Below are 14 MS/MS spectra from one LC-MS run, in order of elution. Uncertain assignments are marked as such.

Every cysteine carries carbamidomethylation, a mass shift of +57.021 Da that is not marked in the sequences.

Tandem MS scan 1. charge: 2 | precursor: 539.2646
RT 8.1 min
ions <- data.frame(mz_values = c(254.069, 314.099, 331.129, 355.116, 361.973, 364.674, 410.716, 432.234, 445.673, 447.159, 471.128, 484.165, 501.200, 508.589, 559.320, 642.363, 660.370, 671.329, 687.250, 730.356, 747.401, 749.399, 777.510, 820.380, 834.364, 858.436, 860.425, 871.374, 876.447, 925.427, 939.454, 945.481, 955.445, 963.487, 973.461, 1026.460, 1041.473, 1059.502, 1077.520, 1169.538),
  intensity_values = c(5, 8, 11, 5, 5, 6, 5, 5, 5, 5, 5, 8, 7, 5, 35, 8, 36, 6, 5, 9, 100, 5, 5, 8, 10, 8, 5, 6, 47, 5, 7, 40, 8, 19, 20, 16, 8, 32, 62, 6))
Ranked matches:
1. NSESTGNLQK - 99%
Molecular formula: C42H72N14O19
Explained intensity: 64%
Cleavages seen: 5 of 9
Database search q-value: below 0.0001
Order not shown by the fragments: G6-K10
Matched peaks: 559.320 y5; 660.370 y6; 747.401 y7; 876.447 y8; 963.487 y9; 331.129 b3; 642.363 y6-H2O; 858.436 y8-H2O; 945.481 y9-H2O; 314.099 b3-NH3; 501.200 b5-H2O; 1077.520 p

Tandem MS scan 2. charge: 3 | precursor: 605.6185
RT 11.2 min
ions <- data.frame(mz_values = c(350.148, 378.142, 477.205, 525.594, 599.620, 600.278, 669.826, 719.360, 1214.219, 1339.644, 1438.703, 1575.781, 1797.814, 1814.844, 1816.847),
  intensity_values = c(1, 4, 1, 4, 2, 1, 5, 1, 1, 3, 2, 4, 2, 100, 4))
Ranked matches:
1. [-17.0265]-QEHVNKEEENYTRR - 60%
Matched peaks: 669.826 y10 2+; 525.594 y12 3+; 378.142 b3; 477.205 b4; 719.360 b6; 350.148 a3; 599.620 p-H2O 3+; 1814.844 p

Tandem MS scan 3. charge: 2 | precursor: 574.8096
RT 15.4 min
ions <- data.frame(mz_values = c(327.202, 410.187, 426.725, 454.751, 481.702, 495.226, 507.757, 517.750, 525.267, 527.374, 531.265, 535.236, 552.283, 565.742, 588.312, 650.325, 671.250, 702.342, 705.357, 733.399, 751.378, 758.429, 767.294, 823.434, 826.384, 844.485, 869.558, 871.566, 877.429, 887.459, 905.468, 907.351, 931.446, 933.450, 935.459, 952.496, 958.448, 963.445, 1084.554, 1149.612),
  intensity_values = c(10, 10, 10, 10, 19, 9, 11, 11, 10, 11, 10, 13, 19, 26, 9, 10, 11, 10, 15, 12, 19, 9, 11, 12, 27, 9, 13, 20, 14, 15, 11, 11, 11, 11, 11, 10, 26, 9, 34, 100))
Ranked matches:
1. VVQATM[+15.9949]GSIAR - 90%
Molecular formula: C47H85N15O16S
Explained intensity: 10%
Cleavages seen: 4 of 10
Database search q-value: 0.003
Order not shown by the fragments: V2-Q3, M6-R11
Matched peaks: 650.325 y6; 751.378 y7; 525.267 y10 2+; 327.202 b3; 933.450 y9-NH3

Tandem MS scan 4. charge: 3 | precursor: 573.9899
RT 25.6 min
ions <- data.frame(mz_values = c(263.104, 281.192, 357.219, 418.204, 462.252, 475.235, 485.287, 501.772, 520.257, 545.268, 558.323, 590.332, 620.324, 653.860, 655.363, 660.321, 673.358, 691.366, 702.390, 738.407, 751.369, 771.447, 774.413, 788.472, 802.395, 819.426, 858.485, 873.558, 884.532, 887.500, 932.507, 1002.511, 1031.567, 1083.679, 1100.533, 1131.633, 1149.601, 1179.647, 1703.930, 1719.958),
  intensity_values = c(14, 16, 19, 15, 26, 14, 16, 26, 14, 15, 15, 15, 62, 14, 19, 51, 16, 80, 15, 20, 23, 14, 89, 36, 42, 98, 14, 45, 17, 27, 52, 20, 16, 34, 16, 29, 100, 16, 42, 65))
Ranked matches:
1. KAVDKFVIQASASEVK - 90%
Molecular formula: C77H130N20O24
Explained intensity: 46%
Cleavages seen: 7 of 15
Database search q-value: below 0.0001
Order not shown by the fragments: K1-D4, K5-F6, S11-A12, S13-K16
Matched peaks: 462.252 y4; 620.324 y6; 691.366 y7; 819.426 y8; 932.507 y9; 1031.567 y10; 653.860 y12 2+; 788.472 b7; 357.219 y3-H2O; 673.358 y7-H2O; 802.395 y8-NH3; 702.390 y13-H2O 2+; 281.192 b3-H2O; 771.447 b7-NH3; 884.532 b8-NH3; 1719.958 p

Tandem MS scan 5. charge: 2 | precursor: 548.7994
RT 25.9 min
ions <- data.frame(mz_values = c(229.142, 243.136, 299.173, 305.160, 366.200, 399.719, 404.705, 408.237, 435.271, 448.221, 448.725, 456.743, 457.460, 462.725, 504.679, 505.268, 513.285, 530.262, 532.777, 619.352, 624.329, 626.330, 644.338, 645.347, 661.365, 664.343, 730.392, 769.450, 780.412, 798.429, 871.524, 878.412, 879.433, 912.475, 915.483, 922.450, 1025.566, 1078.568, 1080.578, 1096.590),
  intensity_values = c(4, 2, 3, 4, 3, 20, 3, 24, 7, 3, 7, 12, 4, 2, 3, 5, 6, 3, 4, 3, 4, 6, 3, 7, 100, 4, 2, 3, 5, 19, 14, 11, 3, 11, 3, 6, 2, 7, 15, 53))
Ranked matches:
1. ALNHPELFR - 99%
Molecular formula: C50H77N15O13
Explained intensity: 63%
Cleavages seen: 5 of 8
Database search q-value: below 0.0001
Order not shown by the fragments: P5-E6, L7-R9
Matched peaks: 435.271 y3; 661.365 y5; 798.429 y6; 399.719 y6 2+; 912.475 y7; 456.743 y7 2+; 1025.566 y8; 513.285 y8 2+; 299.173 b3; 305.160 y2-NH3; 644.338 y5-NH3; 780.412 y6-H2O; 448.221 y7-NH3 2+; 1096.590 p; 243.136 EL internal

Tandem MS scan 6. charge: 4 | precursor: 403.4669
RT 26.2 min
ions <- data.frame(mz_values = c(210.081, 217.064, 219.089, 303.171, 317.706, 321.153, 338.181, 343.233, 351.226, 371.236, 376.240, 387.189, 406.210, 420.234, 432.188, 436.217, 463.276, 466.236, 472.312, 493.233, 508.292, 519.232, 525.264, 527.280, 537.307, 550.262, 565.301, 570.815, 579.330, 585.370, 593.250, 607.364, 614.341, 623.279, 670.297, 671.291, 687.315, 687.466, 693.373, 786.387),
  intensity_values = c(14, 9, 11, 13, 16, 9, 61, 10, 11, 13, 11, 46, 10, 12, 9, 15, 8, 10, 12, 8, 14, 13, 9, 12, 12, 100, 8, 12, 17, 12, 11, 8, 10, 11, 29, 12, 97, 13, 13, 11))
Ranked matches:
1. FVAHSGLIVHPDYR - 90%
Molecular formula: C75H111N21O19
Explained intensity: 44%
Cleavages seen: 4 of 13
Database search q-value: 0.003
Order not shown by the fragments: F1-I8, P11-D12, Y13-R14
Matched peaks: 338.181 y2; 550.262 y4; 687.315 y5; 786.387 y6; 321.153 y2-NH3; 670.297 y5-NH3; 570.815 b11-H2O 2+

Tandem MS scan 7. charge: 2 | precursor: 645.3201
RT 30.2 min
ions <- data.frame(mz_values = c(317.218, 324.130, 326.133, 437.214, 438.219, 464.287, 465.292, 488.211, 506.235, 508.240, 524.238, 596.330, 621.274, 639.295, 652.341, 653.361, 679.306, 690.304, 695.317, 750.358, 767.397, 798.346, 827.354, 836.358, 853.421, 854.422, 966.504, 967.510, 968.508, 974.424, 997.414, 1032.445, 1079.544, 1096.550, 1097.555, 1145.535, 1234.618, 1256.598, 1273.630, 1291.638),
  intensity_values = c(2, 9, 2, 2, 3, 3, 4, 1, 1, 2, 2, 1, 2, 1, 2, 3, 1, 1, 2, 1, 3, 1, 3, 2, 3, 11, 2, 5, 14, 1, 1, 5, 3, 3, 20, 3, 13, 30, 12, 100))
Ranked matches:
1. GHELSNGMFGIK - 90%
Molecular formula: C56H88N16O17S
Explained intensity: 9%
Cleavages seen: 6 of 11
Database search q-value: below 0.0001
Order not shown by the fragments: G1-E3, S5-N6, G10-K12
Matched peaks: 317.218 y3; 464.287 y4; 652.341 y6; 853.421 y8; 966.504 y9; 324.130 b3; 437.214 b4; 695.317 b7; 506.235 b5-H2O

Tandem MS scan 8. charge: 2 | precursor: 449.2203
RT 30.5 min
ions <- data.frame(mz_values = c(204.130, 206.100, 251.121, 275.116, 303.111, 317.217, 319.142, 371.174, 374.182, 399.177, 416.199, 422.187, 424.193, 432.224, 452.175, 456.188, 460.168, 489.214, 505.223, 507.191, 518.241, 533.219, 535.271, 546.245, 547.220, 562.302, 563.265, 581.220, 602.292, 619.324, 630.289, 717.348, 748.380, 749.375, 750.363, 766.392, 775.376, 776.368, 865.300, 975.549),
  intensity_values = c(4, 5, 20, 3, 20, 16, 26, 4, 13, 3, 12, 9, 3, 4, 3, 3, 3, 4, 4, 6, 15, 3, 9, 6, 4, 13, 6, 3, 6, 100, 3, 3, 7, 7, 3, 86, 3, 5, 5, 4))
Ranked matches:
1. MFGNMIGK - 99%
Molecular formula: C39H64N10O10S2
Explained intensity: 66%
Cleavages seen: 4 of 7
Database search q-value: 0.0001
Order not shown by the fragments: N4-M5, I6-K8
Matched peaks: 317.217 y3; 562.302 y5; 619.324 y6; 766.392 y7; 581.220 b5; 602.292 y6-NH3; 251.121 a2; 303.111 GNM internal; 319.142 FGN internal; 416.199 GNMI internal

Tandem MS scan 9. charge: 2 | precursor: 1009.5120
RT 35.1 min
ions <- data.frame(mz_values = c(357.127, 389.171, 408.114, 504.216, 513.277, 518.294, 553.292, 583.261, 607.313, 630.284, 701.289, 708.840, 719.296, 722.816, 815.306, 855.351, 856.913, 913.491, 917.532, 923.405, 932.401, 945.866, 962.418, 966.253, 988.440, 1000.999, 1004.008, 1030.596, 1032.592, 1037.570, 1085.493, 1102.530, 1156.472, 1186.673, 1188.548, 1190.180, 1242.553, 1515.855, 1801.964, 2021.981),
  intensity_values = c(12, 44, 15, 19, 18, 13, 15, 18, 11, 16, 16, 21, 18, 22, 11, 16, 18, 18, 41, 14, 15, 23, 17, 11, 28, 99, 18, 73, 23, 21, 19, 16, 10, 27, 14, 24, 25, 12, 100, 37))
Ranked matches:
1. SETANSQNGVISAQIETLR - 90%
Molecular formula: C82H140N26O33
Explained intensity: 46%
Cleavages seen: 6 of 18
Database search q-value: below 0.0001
Order not shown by the fragments: S1-E2, T3-A4, N5-N8, G9-V10, I11-S12, A13-I15, E16-R19
Matched peaks: 518.294 y4; 1030.596 y9; 1186.673 y11; 1801.964 y17; 389.171 b4; 988.440 b10; 1188.548 b12; 701.289 b7-NH3; 815.306 b8-NH3; 1242.553 b13-NH3; 1000.999 p-NH3 2+

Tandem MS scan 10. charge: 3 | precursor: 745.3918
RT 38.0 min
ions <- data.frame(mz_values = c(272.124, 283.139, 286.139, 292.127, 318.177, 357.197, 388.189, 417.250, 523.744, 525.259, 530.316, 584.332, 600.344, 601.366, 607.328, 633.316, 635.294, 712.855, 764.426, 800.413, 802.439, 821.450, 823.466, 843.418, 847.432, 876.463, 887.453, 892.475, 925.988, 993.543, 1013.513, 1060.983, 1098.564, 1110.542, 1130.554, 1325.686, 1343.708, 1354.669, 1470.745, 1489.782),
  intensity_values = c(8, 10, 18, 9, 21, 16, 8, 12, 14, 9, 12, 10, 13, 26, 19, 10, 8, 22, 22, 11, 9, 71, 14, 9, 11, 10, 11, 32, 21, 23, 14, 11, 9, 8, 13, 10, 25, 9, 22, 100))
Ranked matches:
1. LGDVASVKDGADITAGYALVNGK - 90%
Molecular formula: C97H160N26O34
Explained intensity: 43%
Cleavages seen: 9 of 22
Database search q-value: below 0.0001
Order not shown by the fragments: L1-D3, V4-A11, D12-I13, A18-L19, N21-K23
Matched peaks: 318.177 y3; 417.250 y4; 601.366 y6; 764.426 y7; 821.450 y8; 892.475 y9; 993.543 y10; 286.139 b3; 1013.513 b11; 1470.745 b16; 584.332 y6-NH3; 525.259 b6-H2O; 1110.542 b12-H2O; 272.124 GDV internal; 292.127 AGY internal

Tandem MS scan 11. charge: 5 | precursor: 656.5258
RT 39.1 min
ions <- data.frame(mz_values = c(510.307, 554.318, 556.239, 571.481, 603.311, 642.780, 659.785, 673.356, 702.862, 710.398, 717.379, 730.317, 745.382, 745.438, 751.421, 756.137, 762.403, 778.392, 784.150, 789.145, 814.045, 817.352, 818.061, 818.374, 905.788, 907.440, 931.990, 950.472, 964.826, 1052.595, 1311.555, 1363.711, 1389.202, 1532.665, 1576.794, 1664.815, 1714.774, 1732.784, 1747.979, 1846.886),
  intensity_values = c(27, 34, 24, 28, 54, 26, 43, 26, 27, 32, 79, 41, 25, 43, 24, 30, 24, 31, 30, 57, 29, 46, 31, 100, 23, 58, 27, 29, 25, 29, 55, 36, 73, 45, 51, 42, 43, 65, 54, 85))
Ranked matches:
1. GAEMIAHTIKPNVAIVTDVCHDTTTPMIDK - 60%
Matched peaks: 603.311 y5; 659.785 y11 2+; 1532.665 y13; 817.352 y14 2+; 1732.784 y15; 1389.202 y25 2+; 717.379 b14 2+; 1714.774 y15-H2O; 673.356 b13-NH3 2+

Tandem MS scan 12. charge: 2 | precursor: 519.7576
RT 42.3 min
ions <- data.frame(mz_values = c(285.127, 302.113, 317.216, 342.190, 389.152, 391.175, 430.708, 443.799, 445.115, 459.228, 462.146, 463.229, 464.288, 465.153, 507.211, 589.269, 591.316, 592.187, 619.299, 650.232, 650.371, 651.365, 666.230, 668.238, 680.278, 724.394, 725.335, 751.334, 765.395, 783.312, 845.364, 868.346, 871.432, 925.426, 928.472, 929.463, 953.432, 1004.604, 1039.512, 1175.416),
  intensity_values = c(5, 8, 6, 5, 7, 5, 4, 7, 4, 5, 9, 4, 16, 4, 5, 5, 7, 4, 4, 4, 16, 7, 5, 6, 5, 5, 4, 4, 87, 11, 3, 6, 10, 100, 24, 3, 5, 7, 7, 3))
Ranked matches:
1. LCDWFGIK - 99%
Molecular formula: C49H71N11O12S
Explained intensity: 58%
Cleavages seen: 5 of 7
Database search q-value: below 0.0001
Order not shown by the fragments: G6-K8
Matched peaks: 317.216 y3; 464.288 y4; 650.371 y5; 765.395 y6; 925.426 y7; 389.152 b3; 302.113 DW internal; 391.175 WFG internal; 462.146 CDW internal

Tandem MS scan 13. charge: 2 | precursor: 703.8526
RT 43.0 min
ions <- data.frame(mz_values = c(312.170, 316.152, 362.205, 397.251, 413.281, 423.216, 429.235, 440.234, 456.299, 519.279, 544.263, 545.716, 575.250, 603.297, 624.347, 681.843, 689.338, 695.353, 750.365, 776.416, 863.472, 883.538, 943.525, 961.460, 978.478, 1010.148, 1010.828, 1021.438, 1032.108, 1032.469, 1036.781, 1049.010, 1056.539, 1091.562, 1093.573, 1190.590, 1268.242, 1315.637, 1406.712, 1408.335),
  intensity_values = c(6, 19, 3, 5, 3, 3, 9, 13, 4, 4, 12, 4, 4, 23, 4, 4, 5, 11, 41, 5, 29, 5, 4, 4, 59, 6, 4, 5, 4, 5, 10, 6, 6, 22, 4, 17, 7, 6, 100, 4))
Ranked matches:
1. TDVIDLFYQHR - 99%
Molecular formula: C64H95N17O19
Explained intensity: 64%
Cleavages seen: 6 of 10
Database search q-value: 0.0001
Order not shown by the fragments: T1-V3, Q9-R11
Matched peaks: 440.234 y3; 603.297 y4; 750.365 y5; 978.478 y7; 1091.562 y8; 316.152 b3; 429.235 b4; 544.263 b5; 423.216 y3-NH3; 961.460 y7-NH3; 695.353 p-NH3 2+; 1406.712 p

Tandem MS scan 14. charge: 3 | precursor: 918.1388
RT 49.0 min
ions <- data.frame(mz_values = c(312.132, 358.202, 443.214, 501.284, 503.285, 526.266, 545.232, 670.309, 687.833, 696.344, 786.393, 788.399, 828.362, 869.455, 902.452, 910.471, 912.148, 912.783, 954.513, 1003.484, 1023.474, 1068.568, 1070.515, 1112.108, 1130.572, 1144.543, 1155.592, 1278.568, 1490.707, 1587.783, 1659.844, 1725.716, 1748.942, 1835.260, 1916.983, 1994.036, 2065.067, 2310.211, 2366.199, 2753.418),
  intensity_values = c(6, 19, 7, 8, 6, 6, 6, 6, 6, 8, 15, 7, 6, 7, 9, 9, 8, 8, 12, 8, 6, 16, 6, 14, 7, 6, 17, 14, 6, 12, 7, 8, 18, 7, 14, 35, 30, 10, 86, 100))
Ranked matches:
1. AGSGIGSSAASSAGAVFGINELLGRPYSR - 60%
Matched peaks: 1748.942 y16; 1994.036 y19; 2065.067 y20; 1068.568 y21 2+; 2310.211 y23; 1155.592 y23 2+; 670.309 b9-H2O; 912.148 p-H2O 3+

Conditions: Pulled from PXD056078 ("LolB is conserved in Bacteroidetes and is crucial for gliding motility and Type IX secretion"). Sample from Flavobacterium johnsoniae. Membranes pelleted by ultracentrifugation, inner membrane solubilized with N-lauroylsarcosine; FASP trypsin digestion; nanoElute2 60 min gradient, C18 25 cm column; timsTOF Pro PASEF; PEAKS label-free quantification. Protease for the digest: trypsin. The experiment used timsTOF Pro as its mass spectrometer.